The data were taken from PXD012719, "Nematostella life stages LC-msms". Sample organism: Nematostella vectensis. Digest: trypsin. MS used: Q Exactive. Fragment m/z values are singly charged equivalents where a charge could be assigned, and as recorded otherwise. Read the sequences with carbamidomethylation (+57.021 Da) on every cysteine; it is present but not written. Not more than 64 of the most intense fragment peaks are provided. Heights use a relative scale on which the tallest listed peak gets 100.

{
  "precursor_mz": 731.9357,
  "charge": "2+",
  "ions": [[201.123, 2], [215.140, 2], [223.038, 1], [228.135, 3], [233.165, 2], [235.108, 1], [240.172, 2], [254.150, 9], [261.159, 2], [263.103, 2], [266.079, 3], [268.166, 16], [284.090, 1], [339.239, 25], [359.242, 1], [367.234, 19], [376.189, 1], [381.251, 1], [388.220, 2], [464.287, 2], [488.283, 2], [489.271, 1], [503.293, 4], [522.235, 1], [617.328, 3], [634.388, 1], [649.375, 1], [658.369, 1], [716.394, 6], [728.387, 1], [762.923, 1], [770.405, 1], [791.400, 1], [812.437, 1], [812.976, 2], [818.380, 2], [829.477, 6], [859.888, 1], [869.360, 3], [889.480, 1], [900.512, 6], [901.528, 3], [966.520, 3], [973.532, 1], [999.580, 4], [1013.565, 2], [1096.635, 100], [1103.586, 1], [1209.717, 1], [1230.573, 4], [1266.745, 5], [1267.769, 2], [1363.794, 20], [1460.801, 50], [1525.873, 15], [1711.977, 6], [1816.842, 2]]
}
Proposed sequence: VPGLPVAIVEEAIR
Probability correct: 99%
Lower-ranked matches: nothing close
Modifications: none; Formula: C67H115N17O19; Monoisotopic mass: 1461.8555 Da; Bond coverage: 11 of 13; From protein: polyribonucleotide nucleotidyltransferase (NEMVEDRAFT_v1g30443, A7RP27); Residues whose order the peaks leave open: A12-R14
Marked peaks: 254.150 b3+; 268.166 int PGL; 339.239 a4+; 359.242 y3+; 367.234 b4+; 381.251 int LPVA; 464.287 b5+; 488.283 y4+; 617.328 y5+; 634.388 b7+; 716.394 y6+; 829.477 y7+; 900.512 y8+; 999.580 y9+; 1096.635 y10+; 1209.717 y11+; 1266.745 y12+; 1363.794 y13+